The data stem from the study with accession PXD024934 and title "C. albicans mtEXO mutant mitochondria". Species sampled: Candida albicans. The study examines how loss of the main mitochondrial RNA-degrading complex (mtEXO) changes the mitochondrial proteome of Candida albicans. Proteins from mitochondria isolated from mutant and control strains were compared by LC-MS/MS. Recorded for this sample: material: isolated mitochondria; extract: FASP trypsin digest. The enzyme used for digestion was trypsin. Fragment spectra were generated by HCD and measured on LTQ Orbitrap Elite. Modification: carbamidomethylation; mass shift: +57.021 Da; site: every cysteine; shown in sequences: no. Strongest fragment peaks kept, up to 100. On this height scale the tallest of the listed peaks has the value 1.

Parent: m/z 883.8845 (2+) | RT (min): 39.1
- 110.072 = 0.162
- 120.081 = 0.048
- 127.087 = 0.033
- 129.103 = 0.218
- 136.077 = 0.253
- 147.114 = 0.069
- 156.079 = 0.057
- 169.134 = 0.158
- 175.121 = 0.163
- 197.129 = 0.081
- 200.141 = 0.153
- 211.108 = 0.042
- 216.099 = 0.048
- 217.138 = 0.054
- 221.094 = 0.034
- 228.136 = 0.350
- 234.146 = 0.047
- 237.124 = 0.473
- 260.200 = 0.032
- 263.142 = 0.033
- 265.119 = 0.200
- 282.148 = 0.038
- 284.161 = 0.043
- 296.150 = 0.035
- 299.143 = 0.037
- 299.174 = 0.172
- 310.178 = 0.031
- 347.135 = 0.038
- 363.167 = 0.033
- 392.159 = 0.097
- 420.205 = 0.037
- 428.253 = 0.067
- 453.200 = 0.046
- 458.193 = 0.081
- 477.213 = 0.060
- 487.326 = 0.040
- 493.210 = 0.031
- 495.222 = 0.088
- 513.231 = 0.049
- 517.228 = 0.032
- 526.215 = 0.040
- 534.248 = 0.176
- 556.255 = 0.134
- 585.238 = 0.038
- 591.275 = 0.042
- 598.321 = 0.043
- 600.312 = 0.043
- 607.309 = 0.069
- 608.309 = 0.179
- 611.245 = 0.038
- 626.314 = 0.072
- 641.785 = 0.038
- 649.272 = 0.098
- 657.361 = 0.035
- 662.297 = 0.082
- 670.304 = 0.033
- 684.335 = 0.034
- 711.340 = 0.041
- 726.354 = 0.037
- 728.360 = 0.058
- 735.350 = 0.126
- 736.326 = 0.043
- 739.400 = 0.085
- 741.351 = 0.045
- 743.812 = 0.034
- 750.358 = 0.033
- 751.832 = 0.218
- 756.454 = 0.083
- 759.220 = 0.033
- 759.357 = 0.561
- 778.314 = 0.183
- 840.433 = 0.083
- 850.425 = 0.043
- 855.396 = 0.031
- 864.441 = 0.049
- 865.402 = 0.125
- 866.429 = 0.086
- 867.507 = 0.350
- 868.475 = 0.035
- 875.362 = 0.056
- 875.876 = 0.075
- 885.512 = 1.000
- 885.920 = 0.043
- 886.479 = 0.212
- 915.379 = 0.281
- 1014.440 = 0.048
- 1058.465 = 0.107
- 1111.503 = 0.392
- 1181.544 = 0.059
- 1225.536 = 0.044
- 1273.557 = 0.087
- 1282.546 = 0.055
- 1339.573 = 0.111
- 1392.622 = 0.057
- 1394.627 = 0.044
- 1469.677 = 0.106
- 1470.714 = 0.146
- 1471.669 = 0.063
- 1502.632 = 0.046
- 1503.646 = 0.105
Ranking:
1) TYYGGNPVHEDNMNR | high
Theoretical neutral mass: 1765.7478 Da
Matched intensity: 33%
Backbone bonds with an ion: 12 of 14
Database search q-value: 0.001
Protein: Small ribosomal subunit protein uS9m (MRPS9, O94150)
Species: Candida albicans
Neutral mass: 1765.754 Da
Termini: one end was not made by the enzyme
Assigned peaks:
110.07 H immonium
136.08 Y immonium
175.12 y1
237.12 a2
265.12 b2
392.16 internal-YGGN
420.21 y3
458.19 y7++
495.22 b9++
517.23 y4-NH3
534.25 y4
556.26 y9++
641.79 y11++
649.27 y5
670.30 y12++
751.83 y13++
778.31 y6
875.36 p-NH3++
915.38 y7
1014.44 y8
1111.50 y9
1225.54 y10
1282.55 y11
1339.57 y12
1502.63 y13